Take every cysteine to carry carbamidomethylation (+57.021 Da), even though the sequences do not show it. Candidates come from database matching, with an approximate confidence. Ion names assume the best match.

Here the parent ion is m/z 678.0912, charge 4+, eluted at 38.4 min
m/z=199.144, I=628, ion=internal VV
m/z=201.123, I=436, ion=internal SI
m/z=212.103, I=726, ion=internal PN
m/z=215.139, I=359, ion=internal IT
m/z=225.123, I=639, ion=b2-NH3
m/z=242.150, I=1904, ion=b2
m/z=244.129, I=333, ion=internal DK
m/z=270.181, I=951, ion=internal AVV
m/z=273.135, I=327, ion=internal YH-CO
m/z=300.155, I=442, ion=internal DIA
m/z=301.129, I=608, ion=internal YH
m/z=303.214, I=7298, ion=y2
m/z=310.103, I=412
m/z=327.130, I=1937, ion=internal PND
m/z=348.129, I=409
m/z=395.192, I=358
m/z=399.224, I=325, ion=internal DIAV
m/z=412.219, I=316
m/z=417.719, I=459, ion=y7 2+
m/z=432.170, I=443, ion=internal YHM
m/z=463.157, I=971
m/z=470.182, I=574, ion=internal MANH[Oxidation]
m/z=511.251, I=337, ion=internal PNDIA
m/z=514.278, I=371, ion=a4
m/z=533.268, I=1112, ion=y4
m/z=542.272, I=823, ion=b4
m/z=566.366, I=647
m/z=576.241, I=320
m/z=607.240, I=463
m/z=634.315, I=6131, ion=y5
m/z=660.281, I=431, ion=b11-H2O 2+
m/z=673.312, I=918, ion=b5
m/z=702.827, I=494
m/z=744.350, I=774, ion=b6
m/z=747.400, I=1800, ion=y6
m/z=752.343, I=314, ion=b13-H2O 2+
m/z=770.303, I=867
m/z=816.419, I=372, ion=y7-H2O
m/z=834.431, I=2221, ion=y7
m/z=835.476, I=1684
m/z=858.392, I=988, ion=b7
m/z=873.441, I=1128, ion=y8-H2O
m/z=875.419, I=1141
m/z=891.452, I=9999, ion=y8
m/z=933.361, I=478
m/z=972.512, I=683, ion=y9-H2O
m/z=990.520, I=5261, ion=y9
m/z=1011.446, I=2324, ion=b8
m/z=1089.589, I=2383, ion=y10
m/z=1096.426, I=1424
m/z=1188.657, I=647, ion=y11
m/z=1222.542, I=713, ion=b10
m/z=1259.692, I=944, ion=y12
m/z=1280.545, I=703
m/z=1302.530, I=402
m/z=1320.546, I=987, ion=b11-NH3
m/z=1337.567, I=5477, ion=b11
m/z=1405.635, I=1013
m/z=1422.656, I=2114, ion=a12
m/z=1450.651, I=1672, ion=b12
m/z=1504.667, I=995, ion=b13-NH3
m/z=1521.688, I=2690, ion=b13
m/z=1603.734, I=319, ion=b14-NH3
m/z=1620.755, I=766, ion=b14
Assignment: LQYHMANH[Oxidation]PNDIAVVVGSITDDKR
Assignment confidence: 90%
Runners-up: LQYHM[Oxidation]ANHPNDIAVVVGSITDDKR (10%)
Mods: oxidation on H8
Formula: C116H185N35O38S
Precursor error: +0.6 ppm
Share of listed intensity explained: 86%
Bonds covered: 18 of 23
Source protein: 60S ribosomal protein L18-2, putative (PF3D7_1341300, C0H5G3)
Protein's organism: Plasmodium falciparum
Residues the ladder does not order: L1-Q2, Y3-H4, P9-N10, K23-R24

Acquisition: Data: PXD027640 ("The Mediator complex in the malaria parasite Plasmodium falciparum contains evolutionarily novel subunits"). Derived from Plasmodium falciparum 3D7. Sample conditions: strain: 3D7; genotype: PfMed31 HA-tagged; treatment: bait: PfMed31-HA. Protein digestion was performed with trypsin. The measurements were made on Q Exactive.